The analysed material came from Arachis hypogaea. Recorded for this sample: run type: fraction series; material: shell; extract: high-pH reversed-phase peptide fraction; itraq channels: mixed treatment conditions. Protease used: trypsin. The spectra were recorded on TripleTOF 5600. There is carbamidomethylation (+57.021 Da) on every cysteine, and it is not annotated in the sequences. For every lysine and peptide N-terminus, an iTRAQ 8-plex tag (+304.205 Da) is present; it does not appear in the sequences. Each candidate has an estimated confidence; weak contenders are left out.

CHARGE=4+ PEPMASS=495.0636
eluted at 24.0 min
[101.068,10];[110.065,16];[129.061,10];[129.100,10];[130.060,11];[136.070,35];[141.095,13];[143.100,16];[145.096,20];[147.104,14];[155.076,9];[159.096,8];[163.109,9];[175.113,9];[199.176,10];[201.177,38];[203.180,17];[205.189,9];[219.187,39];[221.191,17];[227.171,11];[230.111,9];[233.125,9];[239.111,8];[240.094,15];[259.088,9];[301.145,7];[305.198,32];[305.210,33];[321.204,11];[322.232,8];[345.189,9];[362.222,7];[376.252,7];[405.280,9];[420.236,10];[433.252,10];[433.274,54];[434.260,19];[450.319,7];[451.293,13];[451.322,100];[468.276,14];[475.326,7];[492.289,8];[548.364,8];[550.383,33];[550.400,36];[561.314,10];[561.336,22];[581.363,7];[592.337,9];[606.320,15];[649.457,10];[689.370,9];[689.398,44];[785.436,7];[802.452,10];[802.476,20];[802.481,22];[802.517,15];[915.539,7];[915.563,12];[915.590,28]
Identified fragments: 405.280 (a1) | 433.274 (b1) | 451.322 (y1) | 550.383 (y2) | 561.336 (b2) | 649.457 (y3) | 689.398 (b3) | 785.436 (b4-NH3) | 802.476 (b4) | 915.563 (b5)
ID: QQQILLATQVVK
ID confidence: 0.99
Modified residues: only the fixed ones
Theoretical neutral mass: 1976.2244 Da
Error: +0.5 ppm
Matched intensity: 29%
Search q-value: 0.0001